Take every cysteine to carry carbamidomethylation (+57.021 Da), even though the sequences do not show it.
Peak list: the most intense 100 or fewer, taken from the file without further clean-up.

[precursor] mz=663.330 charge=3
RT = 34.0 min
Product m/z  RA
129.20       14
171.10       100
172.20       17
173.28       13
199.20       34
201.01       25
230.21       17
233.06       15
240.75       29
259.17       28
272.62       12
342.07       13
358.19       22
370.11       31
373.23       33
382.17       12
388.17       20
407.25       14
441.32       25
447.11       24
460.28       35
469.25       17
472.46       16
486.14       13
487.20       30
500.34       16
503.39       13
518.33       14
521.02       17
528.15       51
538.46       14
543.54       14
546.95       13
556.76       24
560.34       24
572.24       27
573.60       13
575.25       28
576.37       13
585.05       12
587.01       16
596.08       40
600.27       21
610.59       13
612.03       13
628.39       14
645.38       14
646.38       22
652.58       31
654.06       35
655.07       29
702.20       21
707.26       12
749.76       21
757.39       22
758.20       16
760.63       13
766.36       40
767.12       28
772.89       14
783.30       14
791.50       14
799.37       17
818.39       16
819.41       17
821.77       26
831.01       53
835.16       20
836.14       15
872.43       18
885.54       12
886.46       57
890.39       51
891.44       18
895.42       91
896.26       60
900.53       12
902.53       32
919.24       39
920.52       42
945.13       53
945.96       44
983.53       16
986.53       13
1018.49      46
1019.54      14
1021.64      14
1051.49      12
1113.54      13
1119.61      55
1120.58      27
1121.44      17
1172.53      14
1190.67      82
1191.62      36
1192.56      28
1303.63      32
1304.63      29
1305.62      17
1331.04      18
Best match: VVEEEVIATKAEDDSPEK, probability 99%
Matched intensity: 41%
Residues whose order the peaks leave open: E12-D13, P16-K18
What each peak is: 373.23: y3, 460.28: y4, 575.25: y5, 819.41: y7, 890.39: y8, 1018.49: y9, 1119.61: y10, 560.34: y10^2, 1190.67: y11, 596.08: y11^2, 1303.63: y12, 652.58: y12^2, 702.20: y13^2, 766.36: y14^2, 831.01: y15^2, 895.42: y16^2, 945.13: y17^2, 199.20: b2, 259.17: y2-NH3, 872.43: y8-H2O, 171.10: a2, 576.37: y5 iso1, 891.44: y8 iso1, 1019.54: y9 iso1, 1120.58: y10 iso1, 1191.62: y11 iso1, 1304.63: y12 iso1

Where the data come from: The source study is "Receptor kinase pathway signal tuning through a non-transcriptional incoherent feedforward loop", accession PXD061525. Sample species: Arabidopsis thaliana. enzyme=trypsin. The instrument in this experiment was Orbitrap Fusion. The fragment scans are low resolution (about ±0.5 m/z).